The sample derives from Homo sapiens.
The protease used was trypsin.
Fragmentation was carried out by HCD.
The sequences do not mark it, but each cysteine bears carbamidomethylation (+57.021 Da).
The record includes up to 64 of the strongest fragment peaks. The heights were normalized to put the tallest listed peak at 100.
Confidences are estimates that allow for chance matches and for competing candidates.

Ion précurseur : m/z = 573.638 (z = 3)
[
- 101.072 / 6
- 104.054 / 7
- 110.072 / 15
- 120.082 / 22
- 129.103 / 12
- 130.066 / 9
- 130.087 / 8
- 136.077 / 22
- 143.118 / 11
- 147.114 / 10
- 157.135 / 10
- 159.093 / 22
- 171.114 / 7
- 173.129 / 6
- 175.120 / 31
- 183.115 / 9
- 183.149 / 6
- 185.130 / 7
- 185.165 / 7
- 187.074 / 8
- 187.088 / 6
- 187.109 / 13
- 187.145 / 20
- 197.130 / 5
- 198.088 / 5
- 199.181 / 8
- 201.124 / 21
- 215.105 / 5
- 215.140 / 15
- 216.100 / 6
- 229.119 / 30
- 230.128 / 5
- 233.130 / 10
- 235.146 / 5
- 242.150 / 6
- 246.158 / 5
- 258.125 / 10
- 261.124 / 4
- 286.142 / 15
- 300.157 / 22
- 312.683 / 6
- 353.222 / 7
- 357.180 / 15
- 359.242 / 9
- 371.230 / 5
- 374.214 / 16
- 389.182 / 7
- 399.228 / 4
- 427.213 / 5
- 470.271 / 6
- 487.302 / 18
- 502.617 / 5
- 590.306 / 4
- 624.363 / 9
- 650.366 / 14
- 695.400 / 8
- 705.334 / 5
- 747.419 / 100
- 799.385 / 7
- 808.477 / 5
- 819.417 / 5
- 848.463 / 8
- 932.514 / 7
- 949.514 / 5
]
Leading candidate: IDAVAWNTTPYQLAR, secure
Chemical formula: C78H119N21O23 | Calculated mass: 1717.8788 Da | Stretches of unproven order: I1-D2, A5-N7
Assignments:
y6: 747.419
y1: 175.120
b2: 229.119
imm(W): 159.093
b3: 300.157
imm(Y): 136.077
a2: 201.124
y4: 487.302
y6^2: 374.214
int DAV: 286.142
int DAVA: 357.180
y5: 650.366
int AV-28: 143.118
int LA-28: 157.135
int AW: 258.125
int PY-28: 233.130
y3: 359.242
y7: 848.463
int DA: 187.074
int PYQ: 389.182
int LA: 185.130
int AV: 171.114
imm(Q): 101.072
y4-17: 470.271
int NT: 216.100
int QL: 242.150
y8: 949.514
a4: 371.230
int NT-18: 198.088
y2: 246.158
b4: 399.228
int PY: 261.124